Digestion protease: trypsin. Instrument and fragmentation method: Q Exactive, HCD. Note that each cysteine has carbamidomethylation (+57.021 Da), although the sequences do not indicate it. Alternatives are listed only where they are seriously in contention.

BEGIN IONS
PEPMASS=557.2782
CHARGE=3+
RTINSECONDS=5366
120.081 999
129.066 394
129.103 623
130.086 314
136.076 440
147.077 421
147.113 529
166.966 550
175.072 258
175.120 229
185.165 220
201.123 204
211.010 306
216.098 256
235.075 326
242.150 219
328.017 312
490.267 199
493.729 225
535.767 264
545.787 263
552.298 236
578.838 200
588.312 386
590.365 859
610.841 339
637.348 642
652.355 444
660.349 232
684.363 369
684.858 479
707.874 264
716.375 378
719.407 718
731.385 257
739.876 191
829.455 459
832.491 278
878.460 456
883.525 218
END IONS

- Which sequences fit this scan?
  SSQM(ox)LQM(ox)LESSLRK
Match confidence: 99%
Alternatives: -

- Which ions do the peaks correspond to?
  129.10 = y1-H2O; 130.09 = y1-NH3; 147.08 = a2; 147.11 = y1; 175.07 = b2; 490.27 = y8^2; 545.79 = y9-NH3^2; 578.84 = y10-CH4SO^2; 590.37 = y5; 610.84 = y10^2; 652.36 = y11-CH4SO^2; 684.36 = y11^2; 684.86 = y11^2 13C; 719.41 = y6; 739.88 = y12-NH3^2; 832.49 = y7